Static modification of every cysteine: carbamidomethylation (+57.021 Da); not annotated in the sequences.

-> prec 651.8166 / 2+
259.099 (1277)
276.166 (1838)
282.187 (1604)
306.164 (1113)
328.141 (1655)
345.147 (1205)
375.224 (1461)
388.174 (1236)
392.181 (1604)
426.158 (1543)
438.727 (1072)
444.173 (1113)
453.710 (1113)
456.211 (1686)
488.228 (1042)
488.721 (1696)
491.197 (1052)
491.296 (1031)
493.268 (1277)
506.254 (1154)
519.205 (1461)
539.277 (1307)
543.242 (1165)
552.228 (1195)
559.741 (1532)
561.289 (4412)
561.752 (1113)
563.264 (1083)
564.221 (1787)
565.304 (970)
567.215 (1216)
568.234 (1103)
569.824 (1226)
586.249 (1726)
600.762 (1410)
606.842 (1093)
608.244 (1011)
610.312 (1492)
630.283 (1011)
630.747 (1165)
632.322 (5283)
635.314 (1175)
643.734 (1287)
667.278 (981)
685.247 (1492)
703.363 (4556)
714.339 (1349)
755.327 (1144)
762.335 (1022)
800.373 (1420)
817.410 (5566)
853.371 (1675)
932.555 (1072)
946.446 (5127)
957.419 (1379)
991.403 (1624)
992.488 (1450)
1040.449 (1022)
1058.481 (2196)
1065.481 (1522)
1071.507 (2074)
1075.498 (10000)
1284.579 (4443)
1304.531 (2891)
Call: NIEENAAADVEK
Match confidence: 99%
Close rivals: -
Precursor mass error: +6.7 ppm
Intensity explained: 33%
Bonds covered: 7 of 11
Order not shown by the fragments: N1-I2, A8-D9, V10-K12
Interpreted peaks: y3 at 375.224; EENA internal at 444.173; y5 at 561.289; y6 at 632.322; y7 at 703.363; y8-NH3 at 800.373; y8 at 817.410; y9 at 946.446; y10 at 1075.498

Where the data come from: The enzyme used for digestion was trypsin. Spectrometer: timsTOF Pro.